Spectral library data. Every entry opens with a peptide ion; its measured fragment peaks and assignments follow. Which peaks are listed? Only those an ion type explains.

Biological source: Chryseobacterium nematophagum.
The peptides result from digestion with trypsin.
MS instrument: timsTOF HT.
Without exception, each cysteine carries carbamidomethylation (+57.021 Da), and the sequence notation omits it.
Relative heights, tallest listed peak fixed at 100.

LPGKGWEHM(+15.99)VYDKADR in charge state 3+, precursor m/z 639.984
<peaks>
	489.279; 4 <y4>
	569.935; 3 <y14^3+>
	604.305; 4 <y5>
	618.650; 8 <p-64^3+>
	767.372; 9 <y6>
	866.437; 5 <y7>
	1458.672; 4 <y12-64>
	1522.682; 13 <y12>
	1707.792; 17 <y14>
	1740.849; 14 <y15-64>
	1804.845; 71 <y15>
	1917.934; 100 <p>
</peaks>
Certainty: secure, 99%

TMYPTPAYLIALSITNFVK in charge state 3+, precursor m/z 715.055
<peaks>
	332.159; 9 <int(PAY)>
	362.173; 8 <int(YPT)>
	367.196; 12 <int(PTPA)>
	507.297; 10 <y4>
	530.259; 17 <int(PTPAY)>
	608.344; 22 <y5>
	629.364; 12 <int(PAYLIA)>
	643.346; 34 <int(PTPAYL)>
	721.426; 30 <y6>
	762.350; 31 <b7>
	808.454; 100 <y7>
	921.542; 76 <y8>
	925.409; 36 <b8>
	956.019; 9 <y17^2+>
	992.578; 61 <y9>
	1038.495; 40 <b9>
	1105.665; 22 <y10>
	1218.744; 8 <y11>
	1911.051; 19 <y17>
</peaks>
Certainty: secure, 99%

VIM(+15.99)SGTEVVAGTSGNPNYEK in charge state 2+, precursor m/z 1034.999
<peaks>
	360.197; 15 <b3>
	605.302; 10 <b6>
	650.316; 31 <y5>
	716.321; 14 <b7-18>
	734.339; 36 <b7>
	764.363; 9 <y6>
	815.387; 23 <b8-18>
	821.381; 12 <y7>
	833.411; 64 <b8>
	868.475; 9 <b9-64>
	908.403; 11 <y8>
	914.472; 8 <b9-18>
	932.476; 37 <b9>
	985.502; 8 <b10-18>
	1003.509; 30 <b10>
	1009.449; 8 <y9>
	1026.001; 23 <p-18^2+>
	1066.481; 47 <y10>
	1120.487; 8 <y11-17>
	1137.512; 41 <y11>
	1236.587; 40 <y12>
	1335.647; 14 <y13>
	1419.684; 9 <b15>
	1464.688; 8 <y14>
	1856.838; 28 <y18>
	2068.987; 100 <p>
</peaks>
Certainty: secure, 99%